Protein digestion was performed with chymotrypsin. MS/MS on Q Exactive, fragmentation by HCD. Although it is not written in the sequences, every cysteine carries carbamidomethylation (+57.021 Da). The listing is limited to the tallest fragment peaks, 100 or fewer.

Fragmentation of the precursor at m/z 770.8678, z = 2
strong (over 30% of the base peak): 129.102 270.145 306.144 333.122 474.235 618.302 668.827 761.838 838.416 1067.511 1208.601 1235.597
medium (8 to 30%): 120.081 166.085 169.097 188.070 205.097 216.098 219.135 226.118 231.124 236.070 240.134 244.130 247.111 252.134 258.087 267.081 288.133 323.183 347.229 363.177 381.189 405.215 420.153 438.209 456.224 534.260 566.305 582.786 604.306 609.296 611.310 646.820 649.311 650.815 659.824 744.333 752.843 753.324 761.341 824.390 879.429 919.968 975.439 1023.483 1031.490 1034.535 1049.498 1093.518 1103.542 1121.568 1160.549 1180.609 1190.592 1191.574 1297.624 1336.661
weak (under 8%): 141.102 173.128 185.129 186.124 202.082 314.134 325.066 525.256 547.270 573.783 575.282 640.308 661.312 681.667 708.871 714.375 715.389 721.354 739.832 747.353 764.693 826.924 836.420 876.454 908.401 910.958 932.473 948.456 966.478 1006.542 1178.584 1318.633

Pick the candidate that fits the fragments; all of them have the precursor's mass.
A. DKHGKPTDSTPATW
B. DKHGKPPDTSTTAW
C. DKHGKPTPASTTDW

Answer A: DKHGKPTDSTPATW. Number of matched b and y ions: 22 for A, 13 for B and 13 for C.

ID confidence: strong
Peak annotations:
ion	m/z
y1+ +W	205.097
y2+ +T	306.144
y4+ +PA	474.235
y5+ +T	575.282
y9+	975.439
y10+ +K	1103.542
y11+ +G	1160.549
y12+ +H	1297.624
y12++	649.311
b2+ +DK	244.130
b3+ +H	381.189
b4+ +G	438.209
b5+ +K	566.305
b8+ +PTD	879.429
b9+ +S	966.478
b10+ +T	1067.511
b10++	534.260
b11++ +P	582.786
b12+ +A	1235.597
b12++	618.302
b13+ +T	1336.661
b13++	668.827
y2-H2O+	288.133
y4-H2O+	456.224
y12-H2O++	640.308
b2-H2O+	226.118
b3-H2O+	363.177
b9-H2O+	948.456
b10-H2O+	1049.498
b10-H2O++	525.256
b11-H2O++	573.783
b12-H2O++	609.296
b13-H2O+	1318.633
b13-H2O++	659.824
int PA-CO	141.102
int PA	169.097
int GK	186.124
int TPA-H2O	252.134
int TPA	270.145
int PTD	314.134
int KHG	323.183